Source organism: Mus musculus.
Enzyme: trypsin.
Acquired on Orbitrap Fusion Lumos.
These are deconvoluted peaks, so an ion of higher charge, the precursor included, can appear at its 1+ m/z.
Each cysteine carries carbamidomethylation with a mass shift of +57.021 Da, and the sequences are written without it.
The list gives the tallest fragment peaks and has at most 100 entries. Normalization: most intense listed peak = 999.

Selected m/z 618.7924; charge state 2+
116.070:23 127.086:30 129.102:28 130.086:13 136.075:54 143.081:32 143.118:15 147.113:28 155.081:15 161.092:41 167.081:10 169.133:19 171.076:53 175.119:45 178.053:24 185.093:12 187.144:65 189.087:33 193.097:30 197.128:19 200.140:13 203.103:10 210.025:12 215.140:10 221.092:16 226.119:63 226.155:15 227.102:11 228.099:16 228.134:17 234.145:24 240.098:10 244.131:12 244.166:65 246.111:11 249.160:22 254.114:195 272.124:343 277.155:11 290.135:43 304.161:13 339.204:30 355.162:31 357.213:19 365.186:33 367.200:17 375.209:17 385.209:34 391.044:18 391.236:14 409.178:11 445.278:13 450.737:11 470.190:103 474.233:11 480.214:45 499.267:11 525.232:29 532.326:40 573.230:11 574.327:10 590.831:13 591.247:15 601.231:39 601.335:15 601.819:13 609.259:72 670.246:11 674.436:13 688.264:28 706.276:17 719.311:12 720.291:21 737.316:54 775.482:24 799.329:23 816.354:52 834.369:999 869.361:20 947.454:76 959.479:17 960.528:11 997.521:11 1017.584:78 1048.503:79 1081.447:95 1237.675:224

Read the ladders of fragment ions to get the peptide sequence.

The neutral mass calculated from the precursor m/z 618.7924 and charge 2+ is 1235.570 Da.

Reading the y ions from the C-terminus, with water plus a proton (19.018) as the start:
y1 147.113: +128.095 = K
y2 234.145: +87.032 = S
y3 365.186: +131.041 = M
y4 480.214: +115.028 = D
y5 609.259: +129.045 = E
y6 737.316: +128.057 = Q
y7 834.369: +97.053 = P
y8 947.454: +113.085 = L/I
y9 1048.503: +101.049 = T
What remains between the final y ion and the whole peptide (MH+)? 188.07 = possibly G + M, or S + T (order not shown)

b ions, from the N-terminus, starting at a proton (1.007):
b2 189.087: +188.080 = possibly G + M, or S + T (order not shown)
b3 290.135: +101.048 = T

These singly charged ions give only part of the sequence: [188.080]TLPQEDMSK. Each L may be isoleucine.

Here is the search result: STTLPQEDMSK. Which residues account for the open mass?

Gap 188.080 -> ST (188.080)
Whole peptide: calculated 1235.570 Da, measured 1235.570.

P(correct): 0.99
Peak assignments:
129.102	y1-H2O
130.086	y1-NH3
147.113	y1
161.092	a2
171.076	b2-H2O
185.093	internal TT-H2O
187.144	internal TL-CO
189.087	b2
197.128	internal TL-H2O
203.103	internal TT
215.140	internal TL
226.119	internal PQ
234.145	y2
272.124	b3-H2O
290.135	b3
339.204	internal LPQ
355.162	internal PQE
365.186	y3
385.209	b4-H2O
409.178	y7-NH3^2+
470.190	internal PQED
474.233	y8^2+
480.214	y4
591.247	y5-H2O
601.231	internal PQEDM
609.259	y5
688.264	internal PQEDMS
719.311	y6-H2O
720.291	y6-NH3
737.316	y6
816.354	y7-H2O
834.369	y7
947.454	y8
1048.503	y9